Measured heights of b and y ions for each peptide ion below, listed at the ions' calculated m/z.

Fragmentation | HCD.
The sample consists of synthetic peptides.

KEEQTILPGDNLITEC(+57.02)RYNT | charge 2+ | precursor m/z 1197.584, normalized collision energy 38
258.145 686 b2
387.187 411 b3
515.246 371 b4
553.273 252 y4
616.294 431 b5
713.304 999 y5
729.378 424 b6
842.346 233 y6
842.462 204 b7
943.394 460 y7
1056.478 152 y8
1169.562 190 y9
1283.605 696 y10
1455.653 177 y12
1552.706 458 y13

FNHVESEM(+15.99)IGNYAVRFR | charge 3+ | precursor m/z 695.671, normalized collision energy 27
175.119 100 y1
262.119 129 b2
322.187 28 y2
399.178 636 b3
491.764 68 y8²⁺
495.703 20 b8²⁺
498.246 217 b4
548.307 26 y9²⁺
621.824 77 y10²⁺
627.289 77 b5
686.346 112 y11²⁺
714.321 46 b6
729.862 298 y12²⁺
794.383 948 y13²⁺
811.457 21 y6
843.363 28 b7
843.917 999 y14²⁺
912.446 450 y15²⁺
969.468 43 y16²⁺
982.522 22 y8

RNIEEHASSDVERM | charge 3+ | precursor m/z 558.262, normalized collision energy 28
150.058 28 y1
306.159 31 y2
390.193 999 b6²⁺
425.712 496 b7²⁺
435.202 27 y3
469.228 211 b8²⁺
512.744 30 b9²⁺
513.278 129 b4
516.232 148 y9²⁺
534.270 122 y4
570.257 184 b10²⁺
580.754 79 y10²⁺
619.792 37 b11²⁺
642.321 342 b5
649.297 70 y5
684.313 69 b12²⁺
736.329 175 y6
779.379 65 b6
823.361 524 y7
894.399 312 y8

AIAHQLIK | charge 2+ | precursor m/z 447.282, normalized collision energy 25
147.113 272 y1
185.128 380 b2
256.166 61 b3
260.197 75 y2
261.145 2 b5²⁺
317.687 17 b6²⁺
319.703 125 y5²⁺
355.221 683 y6²⁺
373.281 32 y3
374.229 4 b7²⁺
393.224 52 b4
411.763 247 y7²⁺
501.340 124 y4
521.283 71 b5
634.367 261 b6
638.398 266 y5
709.436 999 y6
747.451 198 b7
822.520 20 y7

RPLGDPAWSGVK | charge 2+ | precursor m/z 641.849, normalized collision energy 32
147.113 363 y1
246.181 120 y2
254.161 23 b2
303.203 164 y3
318.677 32 b6²⁺
354.195 14 b7²⁺
367.245 13 b3
390.235 260 y4
424.267 11 b4
447.235 92 b8²⁺
490.751 40 b9²⁺
519.262 39 b10²⁺
539.294 999 b5
563.798 26 y11²⁺
568.796 8 b11²⁺
576.314 87 y5
636.346 25 b6
647.351 22 y6
707.383 407 b7
744.404 537 y7
893.463 167 b8
916.452 24 y9
980.495 84 b9
1029.536 21 y10
1037.516 413 b10
1126.589 89 y11
1136.585 198 b11

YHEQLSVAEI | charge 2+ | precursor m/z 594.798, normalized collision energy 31
132.102 954 y1
261.145 229 y2
301.130 608 b2
332.182 130 y3
336.161 41 b5²⁺
379.677 196 b6²⁺
429.211 118 b7²⁺
430.172 562 b3
464.730 71 b8²⁺
529.251 20 b9²⁺
558.231 691 b4
671.315 910 b5
758.347 980 b6
857.415 772 b7
928.452 999 b8
1057.495 414 b9

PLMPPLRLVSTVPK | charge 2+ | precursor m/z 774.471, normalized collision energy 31
147.113 96 y1
211.144 312 b2
244.166 999 y2
342.185 100 b3
343.234 30 y3
439.237 15 b4
444.282 10 y4
459.783 5 b8²⁺
509.318 17 b9²⁺
531.314 20 y5
552.834 15 b10²⁺
603.357 29 b11²⁺
603.882 163 y11²⁺
630.382 15 y6
652.892 11 b12²⁺
669.402 63 y12²⁺
725.944 13 y13²⁺
805.475 7 b7
1017.628 19 b9
1104.660 15 b10
1109.704 31 y10
1205.708 83 b11
1206.757 213 y11
1304.776 413 b12
1337.797 32 y12
1450.881 10 y13

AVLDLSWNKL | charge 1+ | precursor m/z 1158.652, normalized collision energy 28
260.197 224 y2
374.240 286 y3
399.224 648 b4
512.308 392 b5
560.319 715 y4
599.340 722 b6
647.351 999 y5
760.435 853 y6
785.419 186 b7
875.462 441 y7
899.462 327 b8
988.546 532 y8
1027.557 399 b9

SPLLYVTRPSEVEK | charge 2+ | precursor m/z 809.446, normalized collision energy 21
147.113 435 y1
276.155 333 y2
298.176 420 b3
375.224 320 y3
411.260 559 b4
574.324 302 b5
604.320 90 y10²⁺
660.862 219 y11²⁺
671.872 98 b12²⁺
673.392 268 b6
688.351 847 y6
717.404 251 y12²⁺
736.393 387 b13²⁺
765.930 168 y13²⁺
774.440 170 b7
844.452 234 y7
930.541 999 b8
945.500 333 y8
1044.568 502 y9
1207.632 771 y10
1243.668 344 b11
1320.716 210 y11
1342.737 328 b12
1433.800 73 y12
1471.779 422 b13